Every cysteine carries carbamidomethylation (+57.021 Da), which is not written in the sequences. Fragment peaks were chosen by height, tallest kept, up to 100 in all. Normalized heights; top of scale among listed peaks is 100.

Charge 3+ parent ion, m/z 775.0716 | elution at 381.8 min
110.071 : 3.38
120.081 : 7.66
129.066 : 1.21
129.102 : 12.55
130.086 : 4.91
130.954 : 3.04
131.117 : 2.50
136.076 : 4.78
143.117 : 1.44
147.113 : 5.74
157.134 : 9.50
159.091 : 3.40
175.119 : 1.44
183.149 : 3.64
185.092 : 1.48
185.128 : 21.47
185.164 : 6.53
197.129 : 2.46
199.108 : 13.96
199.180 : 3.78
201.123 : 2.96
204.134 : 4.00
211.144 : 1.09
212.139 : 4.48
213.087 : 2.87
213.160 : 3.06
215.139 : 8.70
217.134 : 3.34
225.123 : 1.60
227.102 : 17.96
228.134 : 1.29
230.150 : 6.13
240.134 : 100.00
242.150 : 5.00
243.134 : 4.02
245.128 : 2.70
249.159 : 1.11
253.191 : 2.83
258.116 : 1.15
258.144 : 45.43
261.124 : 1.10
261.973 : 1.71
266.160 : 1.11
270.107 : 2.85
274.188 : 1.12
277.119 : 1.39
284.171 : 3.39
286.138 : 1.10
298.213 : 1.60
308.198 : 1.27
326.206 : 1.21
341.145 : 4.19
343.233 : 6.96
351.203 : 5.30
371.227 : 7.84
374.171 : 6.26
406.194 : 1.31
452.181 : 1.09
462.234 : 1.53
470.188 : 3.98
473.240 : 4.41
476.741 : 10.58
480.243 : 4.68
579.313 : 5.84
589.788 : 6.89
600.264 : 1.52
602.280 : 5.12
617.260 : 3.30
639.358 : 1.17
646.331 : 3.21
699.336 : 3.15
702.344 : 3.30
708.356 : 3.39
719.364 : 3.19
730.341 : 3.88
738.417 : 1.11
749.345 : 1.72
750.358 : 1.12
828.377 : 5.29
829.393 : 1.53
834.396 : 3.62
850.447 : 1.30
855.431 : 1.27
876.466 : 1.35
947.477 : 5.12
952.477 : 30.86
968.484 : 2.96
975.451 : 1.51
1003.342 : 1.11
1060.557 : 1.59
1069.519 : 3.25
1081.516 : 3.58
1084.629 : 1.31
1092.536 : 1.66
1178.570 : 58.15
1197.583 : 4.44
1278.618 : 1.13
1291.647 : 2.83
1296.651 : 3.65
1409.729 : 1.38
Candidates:
#1 IVYLEYNGEGTPDETLLLVGK, probability 0.90
Modifications: none
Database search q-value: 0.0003
What each peak is: y1 = 147.11, y2 = 204.13, y10 = 1084.63, b2 = 213.16, b8 = 952.48, b9 = 1081.52, y1-H2O = 129.10, y1-NH3 = 130.09, a2 = 185.16, immonium Y = 136.08
Further peaks fit a co-eluting peptide: GSILPEPFEVEFGK [z=2] - b3 = 258.14, y3 = 351.20, b4 = 371.23, y4 = 480.24, y5 = 579.31, y6 = 708.36, y10 = 1178.57

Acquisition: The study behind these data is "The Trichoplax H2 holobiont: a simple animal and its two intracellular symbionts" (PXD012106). The sample derives from Trichoplax sp. H2. Sample conditions: material: whole animals. Digested with trypsin. Data were collected with HCD fragmentation on Q Exactive.